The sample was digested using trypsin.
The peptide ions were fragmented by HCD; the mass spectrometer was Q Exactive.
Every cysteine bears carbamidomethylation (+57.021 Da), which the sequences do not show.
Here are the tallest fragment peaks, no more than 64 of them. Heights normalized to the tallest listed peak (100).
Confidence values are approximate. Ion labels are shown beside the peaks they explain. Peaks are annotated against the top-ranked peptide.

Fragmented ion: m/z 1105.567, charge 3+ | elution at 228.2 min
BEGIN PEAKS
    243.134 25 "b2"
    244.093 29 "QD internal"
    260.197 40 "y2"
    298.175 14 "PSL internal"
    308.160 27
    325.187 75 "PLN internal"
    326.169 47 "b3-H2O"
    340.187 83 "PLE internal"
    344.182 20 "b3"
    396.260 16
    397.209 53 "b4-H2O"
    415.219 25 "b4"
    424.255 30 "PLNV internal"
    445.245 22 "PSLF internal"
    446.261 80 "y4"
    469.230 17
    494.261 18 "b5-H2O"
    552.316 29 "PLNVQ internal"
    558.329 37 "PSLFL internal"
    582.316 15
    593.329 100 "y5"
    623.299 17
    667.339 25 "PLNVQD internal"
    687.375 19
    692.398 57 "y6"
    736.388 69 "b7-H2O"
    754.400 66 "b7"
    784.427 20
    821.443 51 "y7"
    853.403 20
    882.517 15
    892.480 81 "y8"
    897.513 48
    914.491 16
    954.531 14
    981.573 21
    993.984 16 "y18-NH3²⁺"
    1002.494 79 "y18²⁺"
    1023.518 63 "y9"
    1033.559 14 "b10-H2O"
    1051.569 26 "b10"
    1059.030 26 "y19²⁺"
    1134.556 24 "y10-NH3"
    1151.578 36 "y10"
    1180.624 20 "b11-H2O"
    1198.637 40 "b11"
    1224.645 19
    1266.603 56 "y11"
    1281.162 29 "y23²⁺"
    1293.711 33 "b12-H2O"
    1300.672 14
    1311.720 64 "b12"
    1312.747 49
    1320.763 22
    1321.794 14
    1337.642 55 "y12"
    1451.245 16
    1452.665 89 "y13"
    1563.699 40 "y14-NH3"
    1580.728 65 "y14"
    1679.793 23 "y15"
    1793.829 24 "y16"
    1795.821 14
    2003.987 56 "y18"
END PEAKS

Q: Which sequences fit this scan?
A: ELTAPLEPSLFLPLNVQDADQMAEVFGEIK [99%]